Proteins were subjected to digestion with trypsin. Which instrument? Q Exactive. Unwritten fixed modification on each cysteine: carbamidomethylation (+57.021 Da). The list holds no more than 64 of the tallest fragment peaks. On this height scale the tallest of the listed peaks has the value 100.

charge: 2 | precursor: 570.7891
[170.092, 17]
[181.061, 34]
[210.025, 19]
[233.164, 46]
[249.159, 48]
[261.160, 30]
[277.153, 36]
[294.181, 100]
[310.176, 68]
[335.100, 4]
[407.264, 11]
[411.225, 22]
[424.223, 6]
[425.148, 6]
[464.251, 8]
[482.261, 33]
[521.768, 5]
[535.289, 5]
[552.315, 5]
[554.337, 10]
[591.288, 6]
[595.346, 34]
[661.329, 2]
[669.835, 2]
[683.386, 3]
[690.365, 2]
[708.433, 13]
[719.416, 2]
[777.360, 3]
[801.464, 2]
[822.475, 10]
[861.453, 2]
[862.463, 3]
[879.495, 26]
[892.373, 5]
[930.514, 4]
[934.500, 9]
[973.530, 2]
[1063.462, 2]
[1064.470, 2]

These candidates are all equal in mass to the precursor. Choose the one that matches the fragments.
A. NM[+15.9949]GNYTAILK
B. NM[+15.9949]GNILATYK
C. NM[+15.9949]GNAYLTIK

B
How many b and y ions match? 3 for A, 7 for B and 3 for C.

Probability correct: 99%
Matched peaks:
y2	310.176
y3	411.225
y4	482.261
y5	595.346
y6	708.433
y7	822.475
y8	879.495
y4-H2O	464.251
y8-NH3	862.463